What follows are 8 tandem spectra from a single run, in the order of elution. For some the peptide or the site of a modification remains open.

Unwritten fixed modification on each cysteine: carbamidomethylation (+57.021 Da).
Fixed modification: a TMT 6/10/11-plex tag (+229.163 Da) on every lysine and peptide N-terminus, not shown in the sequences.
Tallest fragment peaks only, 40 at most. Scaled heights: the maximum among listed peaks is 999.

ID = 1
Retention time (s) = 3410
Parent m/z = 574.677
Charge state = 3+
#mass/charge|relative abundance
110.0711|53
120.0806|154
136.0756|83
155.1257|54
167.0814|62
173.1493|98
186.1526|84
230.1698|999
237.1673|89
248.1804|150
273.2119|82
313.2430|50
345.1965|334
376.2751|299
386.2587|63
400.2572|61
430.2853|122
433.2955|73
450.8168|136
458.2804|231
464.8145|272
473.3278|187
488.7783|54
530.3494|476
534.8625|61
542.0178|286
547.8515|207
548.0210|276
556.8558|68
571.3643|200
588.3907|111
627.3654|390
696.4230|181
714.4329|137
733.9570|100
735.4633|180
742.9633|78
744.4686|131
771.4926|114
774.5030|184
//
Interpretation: DILKPS[Phospho]PGK
Confidence: 99%
Share of listed intensity explained: 53%
Protein match: Sodium- and chloride-dependent taurine transporter (SLC6A6, P31641)
Fragment ions: {"whole tag": 230.1698, "y3": 530.3494, "b1": 345.1965, "y1": 376.2751, "precursor-H3PO4 3+": 542.0178, "b4 2+": 464.8145, "b2": 458.2804, "b6-H3PO4 2+": 547.8515, "b3": 571.3643, "y5-H3PO4": 696.4230, "a2": 430.2853, "y2": 433.2955}

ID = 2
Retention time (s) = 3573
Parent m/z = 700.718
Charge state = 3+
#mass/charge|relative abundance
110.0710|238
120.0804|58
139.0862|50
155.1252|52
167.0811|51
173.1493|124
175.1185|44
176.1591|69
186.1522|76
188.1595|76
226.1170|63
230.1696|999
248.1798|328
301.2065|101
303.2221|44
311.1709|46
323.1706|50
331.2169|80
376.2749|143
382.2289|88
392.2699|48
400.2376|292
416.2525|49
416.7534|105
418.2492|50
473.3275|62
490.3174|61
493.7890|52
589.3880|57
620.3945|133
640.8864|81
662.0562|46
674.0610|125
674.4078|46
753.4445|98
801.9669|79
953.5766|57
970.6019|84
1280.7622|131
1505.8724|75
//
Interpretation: TS[Phospho]PPQPVNPPRPFK
Confidence: 99%
Share of listed intensity explained: 54%
Protein match: PHD finger protein 20-like protein 1 (PHF20L1, A8MW92)
Fragment ions: {"whole tag": 230.1696, "b2-H3PO4": 400.2376, "y1": 376.2749, "y3": 620.3945, "y9": 1280.7622, "y11 2+": 753.4445, "y6": 970.6019, "y9 2+": 640.8864, "b1": 331.2169, "y12 2+": 801.9669, "y11": 1505.8724, "immonium F": 120.0804, "y6-NH3": 953.5766, "internal PPQ": 323.1706, "internal PVN": 311.1709, "a1": 303.2221}

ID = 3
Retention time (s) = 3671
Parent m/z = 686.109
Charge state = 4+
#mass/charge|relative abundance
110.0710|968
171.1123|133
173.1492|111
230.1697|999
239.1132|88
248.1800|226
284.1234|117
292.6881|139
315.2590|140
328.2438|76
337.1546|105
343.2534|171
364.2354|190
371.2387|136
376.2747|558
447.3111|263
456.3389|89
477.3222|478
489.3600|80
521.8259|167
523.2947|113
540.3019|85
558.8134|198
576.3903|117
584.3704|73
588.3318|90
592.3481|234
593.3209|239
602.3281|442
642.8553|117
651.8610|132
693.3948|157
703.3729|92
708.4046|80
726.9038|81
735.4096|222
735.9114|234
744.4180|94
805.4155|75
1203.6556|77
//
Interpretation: RLIDSSGSASVLTHS[Phospho]SSGNSLK
Confidence: 30%
Other candidates: RLIDSSGSASVLTHSS[Phospho]SGNSLK (20%); RLIDSSGSASVLTHSSS[Phospho]GNSLK (20%); RLIDSSGSASVLT[Phospho]HSSSGNSLK (10%)
The fragments leave the site open.
Protein match: Oxysterol-binding protein-related protein 9 (OSBPL9, Q96SU4)
Fragment ions, assuming the first: {"whole tag": 230.1697, "immonium H": 110.0710, "y1": 376.2747, "b10 2+": 602.3281, "b10-H2O 2+": 593.3209, "b9 2+": 558.8134, "b4 2+": 364.2354, "b11 2+": 651.8610, "y3": 576.3903, "b11-H2O 2+": 642.8553, "b8 2+": 523.2947, "internal TH": 239.1132, "b12 2+": 708.4046, "y2": 489.3600, "b10": 1203.6556}

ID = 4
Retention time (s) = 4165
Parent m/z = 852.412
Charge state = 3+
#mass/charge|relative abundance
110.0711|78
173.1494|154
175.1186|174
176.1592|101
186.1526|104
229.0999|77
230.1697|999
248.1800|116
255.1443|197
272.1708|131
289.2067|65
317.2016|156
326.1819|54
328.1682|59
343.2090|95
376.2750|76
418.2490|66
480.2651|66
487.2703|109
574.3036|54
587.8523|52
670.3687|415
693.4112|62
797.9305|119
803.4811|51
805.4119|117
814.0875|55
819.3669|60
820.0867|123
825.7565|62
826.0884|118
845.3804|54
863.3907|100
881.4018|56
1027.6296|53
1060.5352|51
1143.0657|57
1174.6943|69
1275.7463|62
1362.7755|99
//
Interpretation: STS[Phospho]SSSDTMSTFKPMVAPR
Confidence: 40%
Other candidates: STSS[Phospho]SSDTMSTFKPMVAPR (20%); STSSSS[Phospho]DTMSTFKPMVAPR (15%); STSSS[Phospho]SDTMSTFKPMVAPR (10%)
The fragments leave the site open.
Protein match: SLIT-ROBO Rho GTPase-activating protein 1 (SRGAP1, Q7Z6B7)
Fragment ions, assuming the first: {"whole tag": 230.1697, "y6": 670.3687, "y2-NH3": 255.1443, "y1": 175.1186, "b1": 317.2016, "y2": 272.1708, "y12 2+": 797.9305, "b3-H3PO4": 487.2703, "b7-H3PO4": 863.3907, "y10": 1362.7755, "y3": 343.2090, "internal PM": 229.0999, "y8": 1174.6943, "b2": 418.2490, "a1": 289.2067, "y9": 1275.7463, "internal STFK": 693.4112, "internal PMV": 328.1682, "y3-NH3": 326.1819, "b4-H3PO4": 574.3036, "y7": 1027.6296, "y8 2+": 587.8523}

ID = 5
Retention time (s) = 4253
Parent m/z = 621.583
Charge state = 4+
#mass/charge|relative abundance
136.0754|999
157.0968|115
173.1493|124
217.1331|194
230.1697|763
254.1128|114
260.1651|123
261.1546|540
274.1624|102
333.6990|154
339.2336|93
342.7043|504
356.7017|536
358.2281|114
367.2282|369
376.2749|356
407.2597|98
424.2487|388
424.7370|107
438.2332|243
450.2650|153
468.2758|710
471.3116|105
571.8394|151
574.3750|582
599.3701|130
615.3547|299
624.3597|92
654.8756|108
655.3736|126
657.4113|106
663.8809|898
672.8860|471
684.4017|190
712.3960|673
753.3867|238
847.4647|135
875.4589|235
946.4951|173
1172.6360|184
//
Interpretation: HTPFYALPSSLERT[Phospho]PTK
Confidence: 95%
Share of listed intensity explained: 67%
Protein match: YEATS domain-containing protein 2 (YEATS2, Q9ULM3)
Fragment ions: {"immonium Y": 136.0754, "y10-H3PO4 2+": 663.8809, "whole tag": 230.1697, "b2": 468.2758, "b4": 712.3960, "y3": 574.3750, "b4 2+": 356.7017, "b1": 367.2282, "y1": 376.2749, "y9-H3PO4 2+": 615.3547, "b5 2+": 438.2332, "b5": 875.4589, "a4": 684.4017, "b6": 946.4951, "b2-H2O": 450.2650, "y8-H3PO4 2+": 571.8394, "a5": 847.4647, "y4-H3PO4": 657.4113, "b3-H2O 2+": 274.1624, "y5-H3PO4 2+": 407.2597, "a1": 339.2336}

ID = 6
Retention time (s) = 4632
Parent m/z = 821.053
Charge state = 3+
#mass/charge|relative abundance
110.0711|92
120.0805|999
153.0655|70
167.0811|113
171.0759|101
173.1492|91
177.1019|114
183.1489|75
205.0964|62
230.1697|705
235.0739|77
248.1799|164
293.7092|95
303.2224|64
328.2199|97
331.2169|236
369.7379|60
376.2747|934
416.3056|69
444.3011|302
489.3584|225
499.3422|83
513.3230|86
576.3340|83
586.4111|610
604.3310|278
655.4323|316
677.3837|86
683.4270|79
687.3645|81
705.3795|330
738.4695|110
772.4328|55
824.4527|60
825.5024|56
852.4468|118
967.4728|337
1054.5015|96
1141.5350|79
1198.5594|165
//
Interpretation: TICTFDSSGFESM[Oxidation]S[Phospho]PIK
Confidence: 98%
Share of listed intensity explained: 84%
Protein match: Cell division cycle-associated protein 2 (CDCA2, Q69YH5)
Fragment ions: {"immonium F": 120.0805, "y1": 376.2747, "whole tag": 230.1697, "y3": 586.4111, "b6": 967.4728, "b4": 705.3795, "y4-H3PO4": 655.4323, "b2": 444.3011, "b3": 604.3310, "b1": 331.2169, "y2": 489.3584, "b9": 1198.5594, "b5": 852.4468, "internal GF-CO": 177.1019, "y4-H3PO4 2+": 328.2199, "b7": 1054.5015, "y3 2+": 293.7092, "a4": 677.3837, "a3": 576.3340, "b4-H2O": 687.3645, "b8": 1141.5350, "internal SM[Oxidation]": 235.0739, "a2": 416.3056, "a1": 303.2224, "internal GF": 205.0964, "a5": 824.4527}

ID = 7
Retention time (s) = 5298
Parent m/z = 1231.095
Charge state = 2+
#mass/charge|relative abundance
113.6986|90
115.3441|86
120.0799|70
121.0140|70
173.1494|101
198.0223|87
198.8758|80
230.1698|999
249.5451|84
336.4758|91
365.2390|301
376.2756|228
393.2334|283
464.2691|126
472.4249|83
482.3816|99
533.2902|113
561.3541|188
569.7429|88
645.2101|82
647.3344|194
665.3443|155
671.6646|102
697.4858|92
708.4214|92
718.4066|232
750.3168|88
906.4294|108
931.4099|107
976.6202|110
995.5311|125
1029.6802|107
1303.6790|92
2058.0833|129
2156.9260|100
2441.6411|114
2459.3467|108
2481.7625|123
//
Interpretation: YAS[Phospho]NVCFTTLGTEFGQK
Confidence: 75%
Other candidates: YASNVCFT[Phospho]TLGTEFGQK (15%); YASNVCFTT[Phospho]LGTEFGQK (5%)
The fragments leave the site open.
Protein match: Sacsin (SACS, Q9NZJ4)
Fragment ions, assuming the first: {"whole tag": 230.1698, "a1": 365.2390, "b1": 393.2334, "y1": 376.2756, "b4-H3PO4": 647.3344, "y3": 561.3541, "b2": 464.2691, "y7": 995.5311, "b3-H3PO4": 533.2902, "b6-H3PO4": 906.4294, "y4": 708.4214, "immonium F": 120.0799}

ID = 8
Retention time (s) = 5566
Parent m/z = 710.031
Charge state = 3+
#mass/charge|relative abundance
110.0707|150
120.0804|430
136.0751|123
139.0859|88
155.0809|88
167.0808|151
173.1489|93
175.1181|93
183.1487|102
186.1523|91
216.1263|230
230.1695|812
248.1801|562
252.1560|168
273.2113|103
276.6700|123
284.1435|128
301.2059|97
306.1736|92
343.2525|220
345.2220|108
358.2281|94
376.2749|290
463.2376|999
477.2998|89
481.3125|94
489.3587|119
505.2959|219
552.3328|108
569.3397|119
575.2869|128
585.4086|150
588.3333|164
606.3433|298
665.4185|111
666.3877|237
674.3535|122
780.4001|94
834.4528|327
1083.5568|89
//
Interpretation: AGFTIDLGSGFS[Phospho]PPTPVR
Confidence: 85%
Other candidates: AGFTIDLGS[Phospho]GFSPPTPVR (15%)
The fragments leave the site open.
Share of listed intensity explained: 40%
Protein match: Armadillo repeat-containing X-linked protein 2 (ARMCX2, Q7L311)
Fragment ions, assuming the first: {"whole tag": 230.1695, "immonium F": 120.0804, "b6": 834.4528, "b4": 606.3433, "y6": 666.3877, "b3": 505.2959, "b4-H2O": 588.3333, "y5": 569.3397, "a1": 273.2113, "b1": 301.2059, "b2": 358.2281, "y1": 175.1181, "y11-H3PO4": 1083.5568, "a3": 477.2998}

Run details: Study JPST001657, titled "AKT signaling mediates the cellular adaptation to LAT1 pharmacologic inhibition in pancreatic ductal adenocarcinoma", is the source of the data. Species: Homo sapiens. The study asks how pancreatic cancer cells adapt to pharmacologic inhibition of the amino acid transporter LAT1. MIA PaCa-2 cells were treated with the LAT1 inhibitor JPH203, and a second experiment combined it with the AKT inhibitor MK-2206. Each experiment is one TMT-multiplexed set: the phosphoproteomics set was enriched by IMAC and run as several fractions, and the combination set was run as two runs. Digest: trypsin. The peptides were measured on Q Exactive.